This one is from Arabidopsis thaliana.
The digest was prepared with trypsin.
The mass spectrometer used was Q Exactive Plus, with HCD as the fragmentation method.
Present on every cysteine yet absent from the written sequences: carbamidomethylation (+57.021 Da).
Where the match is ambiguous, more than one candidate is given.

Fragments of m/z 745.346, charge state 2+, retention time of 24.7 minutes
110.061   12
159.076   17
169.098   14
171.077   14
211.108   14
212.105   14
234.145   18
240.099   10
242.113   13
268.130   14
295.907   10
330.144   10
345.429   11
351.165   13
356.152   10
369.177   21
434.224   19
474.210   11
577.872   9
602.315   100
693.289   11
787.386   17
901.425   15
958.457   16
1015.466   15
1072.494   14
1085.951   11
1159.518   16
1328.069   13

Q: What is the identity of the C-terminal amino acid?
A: Residue: lysine (K).

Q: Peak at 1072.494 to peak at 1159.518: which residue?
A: gap=87.024; residue=serine (S); residue mass=87.032

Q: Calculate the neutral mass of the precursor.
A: First m/z − 1.00728, then × 2: 1488.677 Da.

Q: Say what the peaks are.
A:
159.076: b2+
169.098: internal AP
212.105: b3-H2O+
234.145: y2+
369.177: internal PAAE
434.224: y4+
602.315: y6+
787.386: y9+
901.425: y11+
958.457: y12+
1015.466: y13+
1072.494: y14+
1159.518: y15+

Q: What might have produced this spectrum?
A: ASATSGGGGGGGAPAAESK
Confidence: 0.99

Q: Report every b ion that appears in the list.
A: b2.

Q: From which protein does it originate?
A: Large ribosomal subunit protein P2z (RPP2A, P51407), residues 76 to 94; number of other genes with the same peptide: 3.

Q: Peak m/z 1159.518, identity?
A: Ion y15+ is the peak at m/z 1159.518: the last 15 residues (SGGGGGGGAPAAESK), charge 1+.

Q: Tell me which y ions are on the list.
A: y2, y4, y6, y9, y11, y12, y13, y14 and y15.